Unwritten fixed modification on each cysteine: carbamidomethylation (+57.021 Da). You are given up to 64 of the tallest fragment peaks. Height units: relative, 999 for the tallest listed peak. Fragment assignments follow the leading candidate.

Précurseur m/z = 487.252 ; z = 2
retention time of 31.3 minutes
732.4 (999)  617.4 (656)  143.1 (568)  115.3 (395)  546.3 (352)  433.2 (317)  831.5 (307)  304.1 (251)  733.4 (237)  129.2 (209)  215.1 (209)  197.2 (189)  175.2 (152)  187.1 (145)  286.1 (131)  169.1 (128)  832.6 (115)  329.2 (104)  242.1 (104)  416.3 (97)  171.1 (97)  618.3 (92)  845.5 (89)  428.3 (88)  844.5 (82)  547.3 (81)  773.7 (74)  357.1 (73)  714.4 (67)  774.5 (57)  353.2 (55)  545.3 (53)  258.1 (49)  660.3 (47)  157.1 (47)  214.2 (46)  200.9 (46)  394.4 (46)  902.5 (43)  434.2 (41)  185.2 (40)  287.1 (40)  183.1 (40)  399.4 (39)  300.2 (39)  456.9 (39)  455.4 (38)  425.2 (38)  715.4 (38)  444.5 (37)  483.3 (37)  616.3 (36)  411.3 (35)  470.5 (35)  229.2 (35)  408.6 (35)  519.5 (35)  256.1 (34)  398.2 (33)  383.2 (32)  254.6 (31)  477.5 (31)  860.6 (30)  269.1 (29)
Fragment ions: 175.2 is y1 | 304.1 is y2 | 433.2 is y3 | 546.3 is y4 | 617.4 is y5 | 732.4 is y6 | 831.5 is y7 | 416.3 is y7²⁺ | 902.5 is y8 | 143.1 is b2 | 242.1 is b3 | 357.1 is b4 | 428.3 is b5 | 157.1 is y1-H2O | 286.1 is y2-H2O | 714.4 is y6-H2O | 115.3 is a2 | 214.2 is a3 | 329.2 is a4 | 434.2 is y3+i | 547.3 is y4+i | 618.3 is y5+i | 733.4 is y6+i | 832.6 is y7+i
First choice: AAVDALEER
ID confidence: 0.99
Modified residues: none
Chemical formula: C40H68N12O16
Calculated mass: 972.4876 Da
Share of listed intensity explained: 69%
Bonds covered: 8 of 8
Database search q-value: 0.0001
Organism: Methylorubrum extorquens

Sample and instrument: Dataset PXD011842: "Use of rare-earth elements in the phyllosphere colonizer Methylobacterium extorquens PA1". Sampled organism(s): Methylorubrum extorquens PA1. Cells lysed in 8 M urea by sonication, reduced with TCEP, alkylated with iodoacetamide, trypsin-digested, C18-desalted; nanoLC on a 50 cm EASY-Spray C18 column, Orbitrap Fusion DDA top-speed with HCD and ion-trap MS2. Sample details: strain: PA1; material: bacterial cells. Digestion of the proteins employed trypsin. Instrument: Orbitrap Fusion, HCD. Fragment tolerance: 0.5 m/z.